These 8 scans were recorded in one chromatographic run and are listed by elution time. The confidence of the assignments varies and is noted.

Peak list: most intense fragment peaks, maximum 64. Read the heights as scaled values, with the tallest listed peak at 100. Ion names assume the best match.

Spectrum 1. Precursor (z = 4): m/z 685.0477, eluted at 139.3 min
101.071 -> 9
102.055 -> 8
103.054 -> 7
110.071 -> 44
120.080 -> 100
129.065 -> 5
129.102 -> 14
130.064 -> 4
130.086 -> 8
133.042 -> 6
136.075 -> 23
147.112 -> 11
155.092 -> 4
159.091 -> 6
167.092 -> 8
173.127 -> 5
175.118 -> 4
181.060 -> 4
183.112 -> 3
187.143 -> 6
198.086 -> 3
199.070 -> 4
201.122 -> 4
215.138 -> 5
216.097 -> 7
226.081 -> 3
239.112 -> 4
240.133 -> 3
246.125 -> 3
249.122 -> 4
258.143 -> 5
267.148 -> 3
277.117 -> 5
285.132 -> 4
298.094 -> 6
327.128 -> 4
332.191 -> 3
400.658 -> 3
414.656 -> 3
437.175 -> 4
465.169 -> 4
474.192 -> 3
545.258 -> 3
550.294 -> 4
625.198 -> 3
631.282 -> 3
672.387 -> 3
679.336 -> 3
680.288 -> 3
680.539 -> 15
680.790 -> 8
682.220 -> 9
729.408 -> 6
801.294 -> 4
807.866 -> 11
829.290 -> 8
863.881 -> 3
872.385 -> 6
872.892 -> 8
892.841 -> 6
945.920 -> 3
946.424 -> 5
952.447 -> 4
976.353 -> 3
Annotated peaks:
m/z 101.071: a(1)
m/z 102.055: Imm-E
m/z 110.071: Imm-H
m/z 120.080: Imm-F
m/z 129.102: y(1)-H2O
m/z 130.086: y(1)-NH3
m/z 133.042: Imm-C(cam)
m/z 136.075: Imm-Y
m/z 147.112: y(1)
m/z 216.097: a(2)
m/z 226.081: b(2)-H2O
m/z 239.112: TH internal
m/z 240.133: y(4)^2
m/z 249.122: FE-CO internal
m/z 258.143: y(2)-NH3
m/z 277.117: FE internal
m/z 285.132: FH internal
m/z 298.094: HC[Carbamidomethyl] internal
m/z 327.128: b(3)-H2O
m/z 332.191: y(3)
m/z 414.656: b(7)-H2O^2
m/z 465.169: b(4)-NH3
m/z 545.258: y(9)^2
m/z 550.294: y(5)
m/z 625.198: b(5)-NH3
m/z 679.336: y(6)
m/z 680.288: parent-H2O^4
m/z 680.539: parent-NH3^4
m/z 680.790: parent-NH3^4+i
m/z 682.220: b(6)-NH3
m/z 807.866: y(13)^2
m/z 829.290: b(7)-NH3
m/z 863.881: y(14)-NH3^2
m/z 872.385: y(14)^2
m/z 872.892: y(14)^2+i
m/z 945.920: y(15)^2
m/z 946.424: y(15)^2+i
m/z 952.447: y(8)
m/z 976.353: b(8)-NH3
Putative peptide: QDTHC[Carbamidomethyl]GFFESQYFHC[Carbamidomethyl]LEAFGQK picked at isotope +1
Confidence: very likely

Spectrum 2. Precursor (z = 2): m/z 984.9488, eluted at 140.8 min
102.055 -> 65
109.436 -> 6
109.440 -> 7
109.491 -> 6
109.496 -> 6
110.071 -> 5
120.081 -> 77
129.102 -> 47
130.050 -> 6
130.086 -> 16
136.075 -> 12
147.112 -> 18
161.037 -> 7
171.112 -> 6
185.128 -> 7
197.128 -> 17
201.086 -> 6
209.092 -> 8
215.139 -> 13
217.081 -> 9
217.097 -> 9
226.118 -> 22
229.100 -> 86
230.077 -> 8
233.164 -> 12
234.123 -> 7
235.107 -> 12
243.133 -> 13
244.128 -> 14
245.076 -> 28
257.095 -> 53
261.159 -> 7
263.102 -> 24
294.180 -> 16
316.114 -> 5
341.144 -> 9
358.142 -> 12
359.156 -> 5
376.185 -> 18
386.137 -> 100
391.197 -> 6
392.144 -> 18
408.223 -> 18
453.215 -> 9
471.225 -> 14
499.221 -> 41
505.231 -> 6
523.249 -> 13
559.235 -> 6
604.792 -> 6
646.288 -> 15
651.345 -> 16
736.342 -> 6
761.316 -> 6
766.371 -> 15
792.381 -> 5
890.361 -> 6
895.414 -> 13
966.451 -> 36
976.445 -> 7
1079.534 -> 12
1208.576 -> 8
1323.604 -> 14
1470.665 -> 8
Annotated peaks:
m/z 102.055: Imm-E
m/z 120.081: Imm-F
m/z 129.102: y(1)-H2O
m/z 130.086: y(1)-NH3
m/z 147.112: y(1)
m/z 185.128: IA internal
m/z 201.086: AE internal
m/z 215.139: LE-CO internal
m/z 217.081: DE-CO internal
m/z 229.100: a(2)
m/z 230.077: DN internal
m/z 233.164: LF-CO internal
m/z 235.107: FD-CO internal
m/z 243.133: LE internal
m/z 244.128: DK internal
m/z 245.076: DE internal
m/z 257.095: b(2)
m/z 261.159: LF internal
m/z 263.102: FD internal
m/z 294.180: y(2)
m/z 316.114: AED internal
m/z 358.142: a(3)
m/z 359.156: DKD internal
m/z 376.185: LFD internal
m/z 386.137: b(3)
m/z 391.197: y(3)-NH3
m/z 392.144: FDE internal
m/z 408.223: y(3)
m/z 471.225: a(4)
m/z 499.221: b(4)
m/z 505.231: ELFD internal
m/z 523.249: y(4)
m/z 604.792: y(10)^2
m/z 646.288: b(5)
m/z 651.345: y(5)
m/z 761.316: b(6)
m/z 766.371: y(6)
m/z 792.381: y(13)^2
m/z 890.361: b(7)
m/z 895.414: y(7)
m/z 966.451: y(8)
m/z 1079.534: y(9)
m/z 1208.576: y(10)
m/z 1323.604: y(11)
m/z 1470.665: y(12)
Putative peptide: C[Pyro-carbamidomethyl]LELFDEIAEDKDNFK
Confidence: likely

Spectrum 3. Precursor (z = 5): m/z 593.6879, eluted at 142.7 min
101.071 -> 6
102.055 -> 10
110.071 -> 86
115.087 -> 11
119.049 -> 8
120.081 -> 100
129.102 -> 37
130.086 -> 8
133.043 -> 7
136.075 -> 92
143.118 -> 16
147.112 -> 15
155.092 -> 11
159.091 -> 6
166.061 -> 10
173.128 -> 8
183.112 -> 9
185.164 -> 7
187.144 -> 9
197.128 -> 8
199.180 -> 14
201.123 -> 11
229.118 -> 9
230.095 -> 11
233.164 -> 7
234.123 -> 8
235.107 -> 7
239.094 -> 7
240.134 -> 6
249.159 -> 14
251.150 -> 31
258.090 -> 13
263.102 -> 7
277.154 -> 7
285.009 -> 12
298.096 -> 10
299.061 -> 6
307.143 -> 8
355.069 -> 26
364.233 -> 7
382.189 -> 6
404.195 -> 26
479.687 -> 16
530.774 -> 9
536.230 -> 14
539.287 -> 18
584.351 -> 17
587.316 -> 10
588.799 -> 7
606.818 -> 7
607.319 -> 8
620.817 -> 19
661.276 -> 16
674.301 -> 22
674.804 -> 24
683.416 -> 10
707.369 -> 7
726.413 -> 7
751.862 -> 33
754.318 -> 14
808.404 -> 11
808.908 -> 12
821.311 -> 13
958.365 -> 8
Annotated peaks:
m/z 101.071: Imm-Q
m/z 102.055: Imm-E
m/z 110.071: Imm-H
m/z 120.081: b(2)-H2O^2
m/z 129.102: y(1)-H2O
m/z 130.086: y(1)-NH3
m/z 133.043: Imm-C(cam)
m/z 136.075: Imm-Y
m/z 147.112: y(1)
m/z 201.123: DL-CO internal
m/z 229.118: DL internal
m/z 230.095: C[Carbamidomethyl]P-CO internal
m/z 235.107: FD-CO internal
m/z 240.134: b(2)-NH3
m/z 249.159: LY-CO internal
m/z 251.150: LH internal
m/z 258.090: C[Carbamidomethyl]P internal
m/z 263.102: FD internal
m/z 277.154: LY internal
m/z 298.096: HC[Carbamidomethyl] internal
m/z 307.143: y(2)
m/z 364.233: LIH internal
m/z 404.195: y(3)
m/z 479.687: y(7)^2
m/z 530.774: b(9)-NH3^2
m/z 536.230: y(8)^2
m/z 539.287: b(9)^2
m/z 620.817: b(10)^2
m/z 661.276: y(5)
m/z 674.301: y(10)^2
m/z 674.804: y(10)^2+i
m/z 726.413: b(6)
m/z 751.862: b(12)^2
m/z 808.404: b(13)^2
m/z 808.908: b(13)^2+i
m/z 821.311: y(6)
m/z 958.365: y(7)
Putative peptide: KQLENLHVDYFDLYLIHC[Carbamidomethyl]PC[Carbamidomethyl]PC[Carbamidomethyl]K picked at isotope +2
Confidence: near certain

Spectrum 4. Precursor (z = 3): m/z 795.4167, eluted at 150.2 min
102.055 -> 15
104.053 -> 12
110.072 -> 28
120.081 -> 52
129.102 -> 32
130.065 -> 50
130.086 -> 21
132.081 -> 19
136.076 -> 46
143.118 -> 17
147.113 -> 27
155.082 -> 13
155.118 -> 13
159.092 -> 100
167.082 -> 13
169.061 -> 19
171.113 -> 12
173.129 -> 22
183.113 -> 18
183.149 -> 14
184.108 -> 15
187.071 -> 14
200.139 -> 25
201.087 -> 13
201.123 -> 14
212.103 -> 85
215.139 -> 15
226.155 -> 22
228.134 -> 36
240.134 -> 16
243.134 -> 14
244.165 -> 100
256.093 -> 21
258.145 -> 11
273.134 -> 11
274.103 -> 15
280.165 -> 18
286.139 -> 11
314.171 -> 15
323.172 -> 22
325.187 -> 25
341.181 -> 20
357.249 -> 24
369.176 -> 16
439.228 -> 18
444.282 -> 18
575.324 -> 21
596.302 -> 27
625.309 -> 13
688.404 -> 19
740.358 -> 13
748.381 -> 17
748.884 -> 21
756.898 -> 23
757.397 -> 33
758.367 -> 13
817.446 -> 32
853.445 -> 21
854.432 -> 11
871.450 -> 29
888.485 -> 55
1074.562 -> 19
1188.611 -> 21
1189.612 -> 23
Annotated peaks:
m/z 102.055: a(1)
m/z 104.053: Imm-M
m/z 129.102: y(1)-H2O
m/z 130.086: y(1)-NH3
m/z 143.118: GL-CO internal
m/z 147.113: y(1)
m/z 159.092: Imm-W
m/z 169.061: b(2)-H2O
m/z 171.113: GL internal
m/z 173.129: SI-CO internal
m/z 183.113: SI-H2O internal
m/z 184.108: PN-CO internal
m/z 187.071: b(2)
m/z 200.139: IN-CO internal
m/z 201.087: AE internal
m/z 201.123: SI internal
m/z 212.103: PN internal
m/z 215.139: EL-CO internal
m/z 226.155: y(2)-H2O
m/z 228.134: IN internal
m/z 240.134: GSI-H2O internal
m/z 243.134: EL internal
m/z 244.165: y(2)
m/z 256.093: b(3)-H2O
m/z 258.145: GSI internal
m/z 274.103: b(3)
m/z 314.171: AEL internal
m/z 325.187: LPN internal
m/z 357.249: y(3)
m/z 369.176: b(4)-H2O
m/z 439.228: PNIN internal
m/z 444.282: y(4)
m/z 575.324: y(5)
m/z 596.302: b(6)-H2O
m/z 625.309: PNINW internal
m/z 688.404: y(6)
m/z 740.358: b(8)-H2O
m/z 748.381: y(13)-NH3^2
m/z 748.884: y(13)-NH3^2+i
m/z 756.898: y(13)^2
m/z 757.397: y(13)^2+i
m/z 758.367: b(8)
m/z 817.446: y(7)
m/z 853.445: b(9)-H2O
m/z 854.432: b(9)-NH3
m/z 871.450: b(9)
m/z 888.485: y(8)
m/z 1074.562: y(9)
m/z 1188.611: y(10)
m/z 1189.612: y(10)+i
Putative peptide: EGSINLSGLPNINWAELMSLPK picked at isotope +1
Confidence: near certain

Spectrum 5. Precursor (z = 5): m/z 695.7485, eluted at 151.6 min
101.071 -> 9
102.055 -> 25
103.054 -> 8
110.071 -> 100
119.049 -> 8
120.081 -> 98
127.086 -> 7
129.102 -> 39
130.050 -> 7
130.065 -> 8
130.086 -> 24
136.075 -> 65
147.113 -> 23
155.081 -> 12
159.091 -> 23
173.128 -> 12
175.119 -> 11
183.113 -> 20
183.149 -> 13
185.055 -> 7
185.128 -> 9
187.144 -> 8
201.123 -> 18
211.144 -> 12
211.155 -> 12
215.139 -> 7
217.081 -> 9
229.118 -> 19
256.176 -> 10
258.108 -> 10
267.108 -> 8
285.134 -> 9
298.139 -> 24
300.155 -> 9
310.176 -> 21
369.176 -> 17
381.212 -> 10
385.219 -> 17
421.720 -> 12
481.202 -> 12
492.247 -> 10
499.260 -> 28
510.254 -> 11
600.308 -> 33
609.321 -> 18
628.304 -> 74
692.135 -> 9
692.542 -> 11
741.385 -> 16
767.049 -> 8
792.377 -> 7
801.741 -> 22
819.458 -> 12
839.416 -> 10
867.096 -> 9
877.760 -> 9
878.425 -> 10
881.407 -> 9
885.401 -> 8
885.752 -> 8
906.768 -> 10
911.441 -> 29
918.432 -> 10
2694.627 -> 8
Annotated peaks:
m/z 102.055: Imm-E
m/z 110.071: Imm-H
m/z 120.081: b(2)-NH3^2
m/z 129.102: y(1)-H2O
m/z 130.086: y(1)-NH3
m/z 136.075: Imm-Y
m/z 147.113: y(1)
m/z 173.128: SL-CO internal
m/z 183.113: SL-H2O internal
m/z 183.149: PI-CO internal
m/z 187.144: LT-CO internal
m/z 201.123: SL internal
m/z 211.144: PI internal
m/z 215.139: LT internal
m/z 217.081: TD internal
m/z 229.118: VE internal
m/z 256.176: b(2)
m/z 267.108: HE internal
m/z 285.134: FH internal
m/z 300.155: VEA internal
m/z 310.176: y(2)
m/z 381.212: y(3)
m/z 385.219: b(3)
m/z 421.720: b(7)^2
m/z 481.202: HEVD internal
m/z 492.247: y(4)-H2O
m/z 499.260: b(4)
m/z 510.254: y(4)
m/z 600.308: a(5)
m/z 609.321: y(5)
m/z 628.304: b(5)
m/z 741.385: b(6)
m/z 819.458: y(7)
m/z 839.416: y(21)^3
m/z 877.760: y(22)^3
m/z 911.441: y(23)^3
Putative peptide: RVENELTDNPFRPEESLFHEVDPIVEAYK picked at isotope +2
Confidence: very likely

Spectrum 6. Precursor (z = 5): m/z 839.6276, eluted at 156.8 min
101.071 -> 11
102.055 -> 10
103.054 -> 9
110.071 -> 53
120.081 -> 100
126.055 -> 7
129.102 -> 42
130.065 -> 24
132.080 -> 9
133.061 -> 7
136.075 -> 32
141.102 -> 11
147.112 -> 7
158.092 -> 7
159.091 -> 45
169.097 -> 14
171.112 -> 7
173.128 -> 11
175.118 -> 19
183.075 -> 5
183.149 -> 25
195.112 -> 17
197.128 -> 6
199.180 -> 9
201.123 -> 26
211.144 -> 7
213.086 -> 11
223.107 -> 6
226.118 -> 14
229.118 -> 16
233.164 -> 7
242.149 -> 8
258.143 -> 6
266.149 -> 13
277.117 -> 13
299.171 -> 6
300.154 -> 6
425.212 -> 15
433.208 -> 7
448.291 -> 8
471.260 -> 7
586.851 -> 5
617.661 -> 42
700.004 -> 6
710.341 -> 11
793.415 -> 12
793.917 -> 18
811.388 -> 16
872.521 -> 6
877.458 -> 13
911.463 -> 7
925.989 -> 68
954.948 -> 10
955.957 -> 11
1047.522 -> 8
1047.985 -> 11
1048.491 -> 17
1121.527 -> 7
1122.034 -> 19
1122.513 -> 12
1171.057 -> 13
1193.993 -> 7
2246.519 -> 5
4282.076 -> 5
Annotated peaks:
m/z 101.071: Imm-Q
m/z 102.055: Imm-E
m/z 110.071: Imm-H
m/z 120.081: Imm-F
m/z 136.075: Imm-Y
m/z 141.102: PA-CO internal
m/z 158.092: y(1)-NH3
m/z 159.091: Imm-W
m/z 169.097: PA internal
m/z 171.112: AV internal
m/z 173.128: LS-CO internal
m/z 175.118: y(1)
m/z 183.149: PI-CO internal
m/z 195.112: PP internal
m/z 197.128: VP internal
m/z 201.123: LS internal
m/z 211.144: PI internal
m/z 226.118: PQ internal
m/z 229.118: ID internal
m/z 258.143: KE internal
m/z 266.149: PPA internal
m/z 277.117: FE internal
m/z 425.212: y(3)
m/z 617.661: y(18)^3
m/z 710.341: y(6)
m/z 793.415: y(15)^2
m/z 793.917: y(15)^2+i
m/z 811.388: y(7)
m/z 877.458: y(17)^2
m/z 925.989: y(18)^2
m/z 954.948: b(16)^2
m/z 1047.522: y(9)
m/z 1047.985: b(17)^2
m/z 1048.491: b(17)^2+i
m/z 1121.527: b(18)^2
m/z 1122.034: b(18)^2+i
m/z 1171.057: b(19)^2
Putative peptide: IKFEFPQMSAVKEDEEWFVPPAPILSGAHVTGIDSYR picked at isotope +3
Confidence: very likely

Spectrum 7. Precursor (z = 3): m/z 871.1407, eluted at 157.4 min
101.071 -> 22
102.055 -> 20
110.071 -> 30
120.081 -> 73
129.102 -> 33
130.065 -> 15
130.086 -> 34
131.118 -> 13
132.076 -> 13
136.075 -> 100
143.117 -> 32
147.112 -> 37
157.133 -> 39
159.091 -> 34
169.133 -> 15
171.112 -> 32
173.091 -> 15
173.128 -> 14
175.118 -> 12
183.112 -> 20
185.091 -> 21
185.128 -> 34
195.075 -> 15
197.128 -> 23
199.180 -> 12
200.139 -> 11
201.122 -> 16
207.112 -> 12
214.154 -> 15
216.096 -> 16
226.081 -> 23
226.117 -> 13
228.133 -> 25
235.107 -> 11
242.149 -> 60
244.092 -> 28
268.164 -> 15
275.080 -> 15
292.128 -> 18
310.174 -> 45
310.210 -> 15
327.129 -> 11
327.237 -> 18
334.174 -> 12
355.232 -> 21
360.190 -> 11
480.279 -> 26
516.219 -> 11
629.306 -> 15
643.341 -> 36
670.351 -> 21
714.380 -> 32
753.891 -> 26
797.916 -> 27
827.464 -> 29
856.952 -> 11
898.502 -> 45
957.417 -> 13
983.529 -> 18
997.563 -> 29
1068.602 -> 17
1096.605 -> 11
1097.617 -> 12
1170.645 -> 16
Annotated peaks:
m/z 101.071: Imm-Q
m/z 102.055: Imm-E
m/z 129.102: y(1)-H2O
m/z 130.086: y(1)-NH3
m/z 136.075: Imm-Y
m/z 143.117: GL-CO internal
m/z 147.112: y(1)
m/z 157.133: a(2)
m/z 171.112: GL internal
m/z 173.091: TA internal
m/z 185.128: b(2)
m/z 200.139: LN-CO internal
m/z 207.112: AY-CO internal
m/z 214.154: a(3)
m/z 216.096: NE-CO internal
m/z 226.081: NE-H2O internal
m/z 228.133: LN internal
m/z 235.107: AY internal
m/z 242.149: b(3)
m/z 244.092: NE internal
m/z 275.080: NC[Carbamidomethyl] internal
m/z 292.128: AYG internal
m/z 310.174: y(2)
m/z 327.237: a(4)
m/z 334.174: YGI internal
m/z 355.232: b(4)
m/z 480.279: y(4)
m/z 516.219: NC[Carbamidomethyl]LQ internal
m/z 629.306: b(6)
m/z 643.341: y(5)
m/z 714.380: y(6)
m/z 827.464: y(7)
m/z 898.502: y(8)
m/z 983.529: b(9)
m/z 997.563: y(9)
m/z 1068.602: y(10)
m/z 1096.605: b(10)
m/z 1097.617: b(10)+i
Putative peptide: IAGLNC[Carbamidomethyl]LQILNETTAVALAYGIYK picked at isotope +2
Confidence: near certain

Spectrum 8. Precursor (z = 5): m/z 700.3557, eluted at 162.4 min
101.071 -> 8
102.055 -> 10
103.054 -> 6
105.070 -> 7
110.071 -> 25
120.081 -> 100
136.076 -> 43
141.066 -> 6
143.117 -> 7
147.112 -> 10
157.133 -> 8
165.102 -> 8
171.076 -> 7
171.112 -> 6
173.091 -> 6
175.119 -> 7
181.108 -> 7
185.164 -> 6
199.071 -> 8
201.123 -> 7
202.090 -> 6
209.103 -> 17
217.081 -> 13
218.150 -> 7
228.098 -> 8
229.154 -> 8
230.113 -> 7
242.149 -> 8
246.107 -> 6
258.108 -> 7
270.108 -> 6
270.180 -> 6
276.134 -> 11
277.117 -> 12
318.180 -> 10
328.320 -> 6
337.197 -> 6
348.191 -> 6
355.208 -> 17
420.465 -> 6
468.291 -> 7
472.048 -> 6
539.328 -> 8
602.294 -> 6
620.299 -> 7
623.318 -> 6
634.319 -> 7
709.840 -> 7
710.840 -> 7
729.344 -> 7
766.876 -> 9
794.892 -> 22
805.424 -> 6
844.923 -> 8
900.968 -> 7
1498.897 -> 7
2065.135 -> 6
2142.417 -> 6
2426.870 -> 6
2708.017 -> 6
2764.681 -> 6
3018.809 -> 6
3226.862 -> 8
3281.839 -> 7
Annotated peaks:
m/z 101.071: Imm-Q
m/z 102.055: Imm-E
m/z 110.071: Imm-H
m/z 120.081: Imm-F
m/z 136.076: Imm-Y
m/z 143.117: AV-CO internal
m/z 147.112: y(1)
m/z 171.112: AV internal
m/z 181.108: HA-CO internal
m/z 199.071: SE-H2O internal
m/z 201.123: y(2)-NH3
m/z 209.103: HA internal
m/z 217.081: SE internal
m/z 218.150: y(2)
m/z 228.098: SSA-H2O internal
m/z 230.113: QE-CO internal
m/z 242.149: LQ internal
m/z 246.107: SSA internal
m/z 258.108: QE internal
m/z 270.180: LVG internal
m/z 276.134: b(2)
m/z 277.117: FE internal
m/z 318.180: GLF internal
m/z 337.197: y(3)-H2O
m/z 348.191: AYL internal
m/z 355.208: y(3)
m/z 468.291: y(4)
m/z 539.328: y(5)
m/z 602.294: b(6)-H2O
m/z 620.299: b(6)
m/z 709.840: y(12)^2
m/z 794.892: y(14)^2
m/z 900.968: y(16)^2
Putative peptide: FQSSAVLALQEASEAYLVGLFEDTNLC[Carbamidomethyl]AIHAK picked at isotope +2
Confidence: very likely

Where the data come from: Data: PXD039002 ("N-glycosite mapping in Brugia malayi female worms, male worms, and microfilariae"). Sample species: Brugia malayi. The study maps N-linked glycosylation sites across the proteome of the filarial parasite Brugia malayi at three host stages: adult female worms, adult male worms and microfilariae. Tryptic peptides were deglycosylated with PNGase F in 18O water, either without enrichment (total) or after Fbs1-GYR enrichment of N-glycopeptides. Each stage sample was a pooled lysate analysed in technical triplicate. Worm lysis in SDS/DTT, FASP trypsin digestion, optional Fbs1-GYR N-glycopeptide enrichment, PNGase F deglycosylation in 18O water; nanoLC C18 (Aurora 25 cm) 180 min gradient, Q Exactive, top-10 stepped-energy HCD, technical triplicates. Conditions of this sample: material: microfilariae; time: microfilariae; treatment: PNGase F deglycosylation in 18O water; extract: total tryptic peptides (no enrichment). Proteolysis: trypsin. Instrument used: Q Exactive. Fragmentation used: HCD.